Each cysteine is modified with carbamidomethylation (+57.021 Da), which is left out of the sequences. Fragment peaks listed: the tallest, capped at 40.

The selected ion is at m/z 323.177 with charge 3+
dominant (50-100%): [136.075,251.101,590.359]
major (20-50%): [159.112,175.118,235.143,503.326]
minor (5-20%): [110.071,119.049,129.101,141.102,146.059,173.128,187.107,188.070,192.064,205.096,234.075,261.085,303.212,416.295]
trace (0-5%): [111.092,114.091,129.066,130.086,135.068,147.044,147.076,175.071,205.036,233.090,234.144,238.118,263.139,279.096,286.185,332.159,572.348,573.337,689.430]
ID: N[+0.9840]YVSSLKR, very high
Molecular formula: C42H70N12O14; Explained intensity: 81%; Bond coverage: 6 of 7; Source protein: Chondroitin sulfate N-acetylgalactosaminyltransferase 1 (CSGALNACT1, Q8TDX6); Protein positions: 70-77; Neutral mass: 966.509 Da; Order not shown by the fragments: N1-Y2
Marked peaks: 136.075 imm Y, 147.076 int(SS-28), 159.112 int(VS-28), 175.071 int(SS), 175.118 y1, 187.107 int(VS), 235.143 int(YV-28), 251.101 a2, 261.085 b2-18, 263.139 int(YV), 279.096 b2, 286.185 y2-17, 303.212 y2, 416.295 y3, 503.326 y4, 572.348 y5-18, 573.337 y5-17, 590.359 y5, 689.430 y6

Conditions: Sampled organism(s): Homo sapiens. Digested with trypsin. Ion dissociation was performed by HCD.